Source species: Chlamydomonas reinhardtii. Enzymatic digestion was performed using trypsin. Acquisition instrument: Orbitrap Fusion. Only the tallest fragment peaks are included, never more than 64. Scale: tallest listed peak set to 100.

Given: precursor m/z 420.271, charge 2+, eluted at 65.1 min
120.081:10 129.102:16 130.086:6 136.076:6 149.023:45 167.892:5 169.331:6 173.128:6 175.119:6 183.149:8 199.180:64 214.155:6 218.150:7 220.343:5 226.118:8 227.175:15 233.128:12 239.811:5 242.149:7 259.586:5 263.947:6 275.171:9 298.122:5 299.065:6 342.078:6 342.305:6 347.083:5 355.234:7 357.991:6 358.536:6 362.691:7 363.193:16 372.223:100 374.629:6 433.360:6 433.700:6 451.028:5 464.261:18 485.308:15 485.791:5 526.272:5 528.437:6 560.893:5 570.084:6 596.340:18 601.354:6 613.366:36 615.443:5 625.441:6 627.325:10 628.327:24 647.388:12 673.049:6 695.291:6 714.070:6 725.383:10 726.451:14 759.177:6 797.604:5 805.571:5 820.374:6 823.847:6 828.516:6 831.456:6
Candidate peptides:
- LLQIPGAK, high, 99%
Calculated mass: 838.5276 Da | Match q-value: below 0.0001 | From protein: Aldehyde dehydrogenase domain-containing protein (CHLRE_12g520350v5, A8J5Z8) | Position in protein: 383-390 | Protein's organism: Chlamydomonas reinhardtii | Neutral mass: 838.527 Da
Matched peaks: y2 +AK 218.150; y3 +G 275.171; y4 +P 372.223; y5 +I 485.308; y6 +Q 613.366; y7 +L 726.451; b2 +LL 227.175; b3 +Q 355.234; y1-H2O 129.102; y1-NH3 130.086; y6-NH3 596.340; a2 199.180; int. LQ-CO 214.155; int. PGA 226.118; int. LQ 242.149